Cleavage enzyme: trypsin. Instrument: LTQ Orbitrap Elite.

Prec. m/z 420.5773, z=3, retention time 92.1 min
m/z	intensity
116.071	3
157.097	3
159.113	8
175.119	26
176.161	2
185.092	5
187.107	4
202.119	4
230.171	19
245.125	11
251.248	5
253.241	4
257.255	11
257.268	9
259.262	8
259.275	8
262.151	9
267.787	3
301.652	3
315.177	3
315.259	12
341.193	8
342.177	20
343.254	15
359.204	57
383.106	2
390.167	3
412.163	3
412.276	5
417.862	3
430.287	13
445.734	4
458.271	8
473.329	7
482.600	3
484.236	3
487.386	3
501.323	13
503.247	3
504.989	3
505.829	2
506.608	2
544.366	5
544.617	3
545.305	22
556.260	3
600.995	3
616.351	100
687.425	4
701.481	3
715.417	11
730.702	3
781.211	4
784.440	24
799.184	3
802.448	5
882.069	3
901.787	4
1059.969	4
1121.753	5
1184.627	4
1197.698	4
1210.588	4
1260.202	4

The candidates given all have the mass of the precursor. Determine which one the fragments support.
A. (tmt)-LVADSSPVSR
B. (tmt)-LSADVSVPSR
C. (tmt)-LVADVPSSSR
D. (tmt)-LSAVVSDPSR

Choice B, (tmt)-LSADVSVPSR.

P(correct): 0.99
Annotation: 175.119: y1 | 262.151: y2 | 359.204: y3 | 458.271: y4 | 545.305: y5 | 343.254: b1 | 430.287: b2 | 501.323: b3 | 616.351: b4 | 715.417: b5 | 802.448: b6 | 245.125: y2-NH3 | 341.193: y3-H2O | 342.177: y3-NH3 | 412.276: b2-H2O | 784.440: b6-H2O | 315.259: a1 | 473.329: a3 | 687.425: a5 | 157.097: internal-PS-CO | 159.113: internal-VS-CO | 185.092: internal-PS | 187.107: internal-VS | 230.171: whole tag